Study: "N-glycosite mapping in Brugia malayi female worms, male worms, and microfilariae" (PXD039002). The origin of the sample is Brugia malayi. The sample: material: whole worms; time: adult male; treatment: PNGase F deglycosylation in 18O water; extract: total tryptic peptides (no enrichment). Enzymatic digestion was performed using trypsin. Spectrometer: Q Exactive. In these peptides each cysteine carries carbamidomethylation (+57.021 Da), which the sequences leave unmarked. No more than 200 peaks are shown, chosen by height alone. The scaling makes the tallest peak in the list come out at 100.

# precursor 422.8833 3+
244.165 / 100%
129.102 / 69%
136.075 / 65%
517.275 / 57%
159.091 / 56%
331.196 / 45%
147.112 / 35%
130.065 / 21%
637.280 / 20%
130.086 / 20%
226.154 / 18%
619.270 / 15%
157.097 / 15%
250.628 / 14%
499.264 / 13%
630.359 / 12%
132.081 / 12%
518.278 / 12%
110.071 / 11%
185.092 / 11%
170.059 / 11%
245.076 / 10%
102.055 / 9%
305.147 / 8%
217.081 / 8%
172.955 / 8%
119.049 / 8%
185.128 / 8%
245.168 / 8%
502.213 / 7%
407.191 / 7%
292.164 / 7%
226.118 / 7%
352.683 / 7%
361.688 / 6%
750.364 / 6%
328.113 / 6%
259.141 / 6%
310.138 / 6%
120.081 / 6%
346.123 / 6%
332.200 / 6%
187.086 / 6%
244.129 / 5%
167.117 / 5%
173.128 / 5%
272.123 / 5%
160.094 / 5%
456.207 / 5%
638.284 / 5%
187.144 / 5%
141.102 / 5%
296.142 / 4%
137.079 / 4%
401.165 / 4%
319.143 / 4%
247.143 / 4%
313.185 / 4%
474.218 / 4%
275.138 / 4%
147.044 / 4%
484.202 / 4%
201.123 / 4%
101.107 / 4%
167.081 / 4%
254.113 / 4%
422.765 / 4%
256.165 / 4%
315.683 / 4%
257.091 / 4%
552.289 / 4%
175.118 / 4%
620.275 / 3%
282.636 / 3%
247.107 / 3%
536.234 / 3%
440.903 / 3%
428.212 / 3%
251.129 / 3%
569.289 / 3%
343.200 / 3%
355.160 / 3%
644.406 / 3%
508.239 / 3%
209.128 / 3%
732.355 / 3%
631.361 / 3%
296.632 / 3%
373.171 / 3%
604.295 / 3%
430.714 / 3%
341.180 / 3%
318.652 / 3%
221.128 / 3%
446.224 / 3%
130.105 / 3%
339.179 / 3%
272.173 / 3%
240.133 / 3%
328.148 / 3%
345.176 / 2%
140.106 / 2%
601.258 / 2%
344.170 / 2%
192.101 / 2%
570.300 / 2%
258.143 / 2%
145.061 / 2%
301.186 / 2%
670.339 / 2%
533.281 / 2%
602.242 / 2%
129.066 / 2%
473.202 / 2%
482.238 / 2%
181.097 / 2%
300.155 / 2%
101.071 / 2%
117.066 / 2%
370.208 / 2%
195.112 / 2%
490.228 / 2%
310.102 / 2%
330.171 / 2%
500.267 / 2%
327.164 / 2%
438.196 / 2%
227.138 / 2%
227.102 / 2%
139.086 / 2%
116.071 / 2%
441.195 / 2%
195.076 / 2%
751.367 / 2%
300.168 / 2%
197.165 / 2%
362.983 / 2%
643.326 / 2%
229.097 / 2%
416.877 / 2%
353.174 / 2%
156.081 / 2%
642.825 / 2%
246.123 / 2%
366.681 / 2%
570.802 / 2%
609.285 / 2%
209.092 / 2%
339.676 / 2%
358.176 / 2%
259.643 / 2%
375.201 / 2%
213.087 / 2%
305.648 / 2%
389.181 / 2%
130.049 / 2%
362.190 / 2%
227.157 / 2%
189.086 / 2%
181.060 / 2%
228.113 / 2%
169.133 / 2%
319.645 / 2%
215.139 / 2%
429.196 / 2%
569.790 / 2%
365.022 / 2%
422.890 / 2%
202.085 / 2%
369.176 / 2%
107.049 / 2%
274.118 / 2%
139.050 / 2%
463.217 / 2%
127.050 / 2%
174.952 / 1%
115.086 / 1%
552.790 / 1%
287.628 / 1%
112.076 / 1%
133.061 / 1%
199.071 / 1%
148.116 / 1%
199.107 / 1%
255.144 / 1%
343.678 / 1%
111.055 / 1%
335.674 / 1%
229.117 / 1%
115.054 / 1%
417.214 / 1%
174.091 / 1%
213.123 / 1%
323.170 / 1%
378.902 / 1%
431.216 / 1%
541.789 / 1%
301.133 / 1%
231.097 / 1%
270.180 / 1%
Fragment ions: imm. K 101.107; imm. E 102.055; y1-18 129.102; y1-17 130.086; imm. Y 136.075; imm. Y iso1 137.079; y1 147.112; y1 iso1 148.116; y3-18^2 157.097; imm. W 159.091; imm. W iso1 160.094; int(SP-18) 167.081; int(SP) 185.092; int(TL-28) 187.144; int(ET-18) 213.087; int(TL) 215.139; int(DE-28) 217.081; y2-18 226.154; y2-17 227.138; y2-18 iso1 227.157; int(ET) 231.097; int(KD) 244.129; y2 244.165; int(DE) 245.076; y2 iso1 245.168; int(WS-28) 246.123; y4-17^2 250.628; y4-17^2 iso1 251.129; y4^2 259.141; y4^2 iso1 259.643; int(LW-28) 272.173; int(WS) 274.118; b2-17 275.138; b2 292.164; int(LW) 300.168; b5-18^2 310.138; y3-18 313.185; y5^2 315.683; b5^2 319.143; b5^2 iso1 319.645; int(DET-18) 328.113; y3 331.196; y3 iso1 332.200; int(DET) 346.123; int(KDE-18) 355.160; b6-18^2 366.681; int(KDE) 373.171; b3-18 389.181; b3 407.191; precursor-18^3 416.877; precursor-18^3 iso1 417.214; int(KDET) 474.218; y4-18 499.264; y4-18 iso1 500.267; a4 508.239; y4 517.275; y4 iso1 518.278; b4 536.234; y9^2 552.289; y9^2 iso1 552.790; a5 609.285; b5-18 619.270; b5-18 iso1 620.275; y5 630.359; y5 iso1 631.361; b5 637.280; b5 iso1 638.284; b6-18 732.355; b6 750.364; b6 iso1 751.367
Match: YKDETLWSPK [99%]
Modified residues: none
Formula: C59H87N13O18
Monoisotopic mass: 1265.6292 Da
Precursor mass error: -0.9 ppm
Intensity explained: 66%
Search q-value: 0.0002
Taxon: Brugia malayi
Observed mass: 1265.628 Da
Order not shown by the fragments: none